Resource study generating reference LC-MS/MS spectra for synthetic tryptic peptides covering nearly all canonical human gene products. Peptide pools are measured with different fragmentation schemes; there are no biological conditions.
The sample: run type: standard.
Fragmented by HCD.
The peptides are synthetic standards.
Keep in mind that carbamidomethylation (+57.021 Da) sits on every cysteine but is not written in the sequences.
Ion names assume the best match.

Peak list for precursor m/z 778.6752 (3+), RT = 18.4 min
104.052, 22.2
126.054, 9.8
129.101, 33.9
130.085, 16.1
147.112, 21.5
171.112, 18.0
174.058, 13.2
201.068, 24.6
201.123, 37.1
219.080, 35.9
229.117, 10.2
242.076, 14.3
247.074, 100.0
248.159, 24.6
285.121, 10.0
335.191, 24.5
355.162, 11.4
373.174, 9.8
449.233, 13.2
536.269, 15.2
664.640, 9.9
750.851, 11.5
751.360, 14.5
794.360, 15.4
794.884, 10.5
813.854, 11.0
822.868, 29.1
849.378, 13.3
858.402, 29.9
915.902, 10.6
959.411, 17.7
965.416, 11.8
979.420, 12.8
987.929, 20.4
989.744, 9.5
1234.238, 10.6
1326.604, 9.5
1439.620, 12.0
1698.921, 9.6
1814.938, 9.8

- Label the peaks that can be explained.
    147.112 y1
  248.159 y2
  335.191 y3
  449.233 y4
  536.269 y5
  751.360 y7
  1326.604 y13
  750.851 y15++
  794.360 y16++
  822.868 y17++
  858.402 y18++
  915.902 y19++
  959.411 y20++
  987.929 y21++
  247.074 b2
  129.101 y1-H2O
  130.085 y1-NH3
  813.854 y17-H2O++
  849.378 y18-H2O++
  979.420 y21-NH3++
  219.080 a2
  171.112 int LG
  201.123 int DL-CO
  229.117 int DL
  104.052 imm(M)

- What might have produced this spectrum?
  1. MDLGSDAGSSSSSSRASSQSNSTK (confident, 99%)

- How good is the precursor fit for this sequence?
  A theoretical m/z of 778.6752 puts the error at 0.0 ppm.

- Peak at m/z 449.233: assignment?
  The m/z 449.233 peak is y4, meaning the last 4 residues (NSTK), charge 1+.

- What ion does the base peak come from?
  m/z 247.074 is labelled b2, which refers to the first 2 residues (MD), charge 1+.